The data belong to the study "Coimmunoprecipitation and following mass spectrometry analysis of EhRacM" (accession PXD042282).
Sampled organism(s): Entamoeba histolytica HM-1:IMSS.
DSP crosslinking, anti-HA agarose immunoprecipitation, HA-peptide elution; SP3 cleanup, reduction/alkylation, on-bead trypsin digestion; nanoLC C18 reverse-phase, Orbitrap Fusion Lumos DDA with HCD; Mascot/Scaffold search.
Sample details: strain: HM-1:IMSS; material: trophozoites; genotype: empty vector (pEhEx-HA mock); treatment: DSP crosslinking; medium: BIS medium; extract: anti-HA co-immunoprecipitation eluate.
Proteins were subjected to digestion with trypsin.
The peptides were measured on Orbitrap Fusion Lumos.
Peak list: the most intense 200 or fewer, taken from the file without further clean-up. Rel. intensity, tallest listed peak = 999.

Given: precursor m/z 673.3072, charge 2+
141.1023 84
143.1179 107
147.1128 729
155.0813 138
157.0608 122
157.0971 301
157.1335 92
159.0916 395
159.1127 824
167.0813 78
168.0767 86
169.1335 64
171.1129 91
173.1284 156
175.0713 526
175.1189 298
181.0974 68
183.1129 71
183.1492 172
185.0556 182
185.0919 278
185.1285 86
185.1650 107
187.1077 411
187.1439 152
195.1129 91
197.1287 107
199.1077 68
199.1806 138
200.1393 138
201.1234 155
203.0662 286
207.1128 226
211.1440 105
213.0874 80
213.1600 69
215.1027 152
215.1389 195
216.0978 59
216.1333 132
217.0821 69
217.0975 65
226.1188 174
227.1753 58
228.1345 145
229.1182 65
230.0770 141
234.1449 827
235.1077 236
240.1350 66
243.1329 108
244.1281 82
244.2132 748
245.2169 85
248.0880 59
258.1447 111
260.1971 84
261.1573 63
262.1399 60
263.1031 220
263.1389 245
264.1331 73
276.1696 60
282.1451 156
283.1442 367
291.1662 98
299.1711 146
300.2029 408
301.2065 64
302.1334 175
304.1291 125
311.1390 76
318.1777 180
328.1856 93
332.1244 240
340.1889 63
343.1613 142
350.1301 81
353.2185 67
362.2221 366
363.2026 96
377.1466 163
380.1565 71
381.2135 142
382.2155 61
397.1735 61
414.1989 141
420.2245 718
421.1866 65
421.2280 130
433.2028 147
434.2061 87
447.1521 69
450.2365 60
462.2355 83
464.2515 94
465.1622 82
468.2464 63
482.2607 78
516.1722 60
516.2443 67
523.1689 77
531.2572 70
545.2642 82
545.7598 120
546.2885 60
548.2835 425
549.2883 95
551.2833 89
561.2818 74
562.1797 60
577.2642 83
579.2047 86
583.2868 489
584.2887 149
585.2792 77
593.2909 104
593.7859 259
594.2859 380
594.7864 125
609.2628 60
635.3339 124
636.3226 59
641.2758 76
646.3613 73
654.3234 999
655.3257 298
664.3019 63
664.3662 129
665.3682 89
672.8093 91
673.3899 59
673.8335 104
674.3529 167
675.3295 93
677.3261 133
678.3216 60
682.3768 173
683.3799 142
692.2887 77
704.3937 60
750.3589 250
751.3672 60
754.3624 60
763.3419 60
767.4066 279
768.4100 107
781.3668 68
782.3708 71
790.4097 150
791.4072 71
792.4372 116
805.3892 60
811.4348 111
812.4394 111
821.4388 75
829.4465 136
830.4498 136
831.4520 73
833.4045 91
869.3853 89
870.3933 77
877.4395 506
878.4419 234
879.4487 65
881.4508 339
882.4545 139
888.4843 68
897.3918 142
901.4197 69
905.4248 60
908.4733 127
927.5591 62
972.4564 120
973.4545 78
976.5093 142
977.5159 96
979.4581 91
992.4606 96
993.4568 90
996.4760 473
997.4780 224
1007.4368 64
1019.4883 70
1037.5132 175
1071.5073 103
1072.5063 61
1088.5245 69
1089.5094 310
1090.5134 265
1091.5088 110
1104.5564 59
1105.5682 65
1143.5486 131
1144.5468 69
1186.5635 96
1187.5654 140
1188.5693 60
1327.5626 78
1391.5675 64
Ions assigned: 147.1128 y1, 159.0916 W immonium, 175.0713 a2, 185.0556 b2-H2O, 203.0662 b2, 216.1333 y2-H2O, 234.1449 y2, 299.1711 int NIA, 332.1244 b3-H2O, 343.1613 int DNI, 377.1466 int FDN, 414.1989 int DNIA, 420.2245 y3, 421.1866 int AYW, 421.2280 y3 M+1, 447.1521 b4-H2O, 462.2355 int NIAY, 465.1622 b4, 562.1797 b5-NH3, 579.2047 b5, 583.2868 y4, 584.2887 y4 M+1, 654.3234 y5, 655.3257 y5 M+1, 664.3019 precursor-H2O++, 692.2887 b6, 767.4066 y6, 768.4100 y6 M+1, 881.4508 y7, 882.4545 y7 M+1, 979.4581 y8-NH3, 996.4760 y8, 997.4780 y8 M+1, 1143.5486 y9, 1144.5468 y9 M+1
Best match: DSFDNIAYWSK
Probability correct: 0.99
PTMs: none; Theoretical neutral mass: 1344.5986 Da; Precursor mass error: +0.9 ppm; Share of listed intensity explained: 30%; Bonds covered: 9 of 10; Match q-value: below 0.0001; Protein: Rab family GTPase (EHI_127380, A0A8U0WQ04); Residues: 99-109; Neutral mass: 1344.600 Da